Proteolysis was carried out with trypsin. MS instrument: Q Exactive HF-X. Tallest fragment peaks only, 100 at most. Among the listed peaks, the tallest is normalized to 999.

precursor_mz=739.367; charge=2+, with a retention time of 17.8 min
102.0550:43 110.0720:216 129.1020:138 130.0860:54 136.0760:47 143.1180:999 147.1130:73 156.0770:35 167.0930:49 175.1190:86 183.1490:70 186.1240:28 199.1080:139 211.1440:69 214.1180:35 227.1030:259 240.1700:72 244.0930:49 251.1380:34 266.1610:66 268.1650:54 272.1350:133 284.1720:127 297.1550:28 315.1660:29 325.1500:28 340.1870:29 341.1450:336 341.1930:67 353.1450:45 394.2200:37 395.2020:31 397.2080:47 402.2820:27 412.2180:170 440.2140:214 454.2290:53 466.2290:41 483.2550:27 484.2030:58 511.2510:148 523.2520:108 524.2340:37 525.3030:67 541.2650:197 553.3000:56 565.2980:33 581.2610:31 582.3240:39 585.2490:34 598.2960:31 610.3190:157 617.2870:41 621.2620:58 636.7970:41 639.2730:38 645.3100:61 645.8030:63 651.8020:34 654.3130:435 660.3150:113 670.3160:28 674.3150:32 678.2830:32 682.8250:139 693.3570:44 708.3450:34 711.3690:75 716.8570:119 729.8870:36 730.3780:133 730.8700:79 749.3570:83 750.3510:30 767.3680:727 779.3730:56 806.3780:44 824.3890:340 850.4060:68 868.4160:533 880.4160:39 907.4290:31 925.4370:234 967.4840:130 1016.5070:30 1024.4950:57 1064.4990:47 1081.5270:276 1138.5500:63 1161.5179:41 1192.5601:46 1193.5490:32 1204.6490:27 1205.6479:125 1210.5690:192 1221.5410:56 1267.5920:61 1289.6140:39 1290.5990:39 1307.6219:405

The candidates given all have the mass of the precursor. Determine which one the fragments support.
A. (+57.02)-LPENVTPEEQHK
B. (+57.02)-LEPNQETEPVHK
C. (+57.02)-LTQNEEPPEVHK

The answer is A, (+57.02)-LPENVTPEEQHK.

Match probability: 0.90
Peak labels: imm. E (102.06), imm. H (110.07), y1-H2O (129.10), y1-NH3 (130.09), a1 (143.12), y1 (147.11), NV-CO internal (186.12), TP internal (199.11), NV internal (214.12), PE internal (227.10), a2 (240.17), EN internal (244.09), y2-H2O (266.16), b2 (268.17), y2 (284.17), NVT-H2O internal (297.16), NVT internal (315.17), PEN internal (341.15), y3-H2O (394.22), y3-NH3 (395.20), b3 (397.21), NVTP internal (412.22), PENV internal (440.21), a4 (483.26), PEEQ internal (484.20), b4 (511.25), PENVT internal (541.27), a5 (582.32), b5 (610.32), PEEQH internal (621.26), y11-H2O++ (645.31), y11-NH3++ (645.80), y11++ (654.31), y5 (670.32), b6-H2O (693.36), b6 (711.37), y6-H2O (749.36), y6 (767.37), y7-H2O (850.41), y7 (868.42), y8 (967.48), y9-NH3 (1064.50), y9 (1081.53), y10-H2O (1192.56), y10-NH3 (1193.55), y10 (1210.57), y11-H2O (1289.61), y11-NH3 (1290.60), y11 (1307.62)